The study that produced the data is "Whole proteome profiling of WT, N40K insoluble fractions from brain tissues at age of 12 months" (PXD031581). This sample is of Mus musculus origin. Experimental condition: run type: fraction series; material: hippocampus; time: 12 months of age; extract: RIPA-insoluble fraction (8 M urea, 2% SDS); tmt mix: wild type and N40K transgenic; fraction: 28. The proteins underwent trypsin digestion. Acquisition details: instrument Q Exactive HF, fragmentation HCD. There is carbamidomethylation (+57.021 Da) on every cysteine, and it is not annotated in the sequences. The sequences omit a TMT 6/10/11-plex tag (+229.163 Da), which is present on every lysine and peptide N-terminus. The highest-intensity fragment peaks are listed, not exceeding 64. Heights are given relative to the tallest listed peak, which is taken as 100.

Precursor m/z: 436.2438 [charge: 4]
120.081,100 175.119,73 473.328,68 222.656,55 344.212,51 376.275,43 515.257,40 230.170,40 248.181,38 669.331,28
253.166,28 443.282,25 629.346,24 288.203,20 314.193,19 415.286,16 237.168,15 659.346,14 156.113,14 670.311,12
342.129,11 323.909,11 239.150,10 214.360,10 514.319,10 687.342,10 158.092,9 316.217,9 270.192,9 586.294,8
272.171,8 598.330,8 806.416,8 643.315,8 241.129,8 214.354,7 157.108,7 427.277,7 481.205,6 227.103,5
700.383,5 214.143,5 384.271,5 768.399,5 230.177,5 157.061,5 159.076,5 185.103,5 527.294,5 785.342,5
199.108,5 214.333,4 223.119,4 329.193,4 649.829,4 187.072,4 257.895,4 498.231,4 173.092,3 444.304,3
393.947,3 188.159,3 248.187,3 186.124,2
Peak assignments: y1-H2O = 157.108; y1-NH3 = 158.092; y1 = 175.119; y3-NH3++ = 214.143; y3++ = 222.656; tag ion = 230.170; y2-NH3 = 314.193; a1 = 316.217; int. ATR = 329.193; int. PED = 342.129; b1 = 344.212; a2 = 415.286; y3-NH3 = 427.277; b2 = 443.282; y3 = 444.304; int. RPED = 498.231; b3 = 514.319; b4 = 629.346; b10++ = 649.829; b5 = 700.383; y6-NH3 = 768.399
Suggested sequence: NVADATRPEDLRR - 99%
Elemental formula: C69[13C]4H125N24[15N]O24
Precursor error: +1.6 ppm
Cleavages seen: 7 of 12
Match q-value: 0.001
Species: Mus musculus
Neutral mass: 1740.946 Da
Order not fixed by the main ion series: T6-D10, L11-R12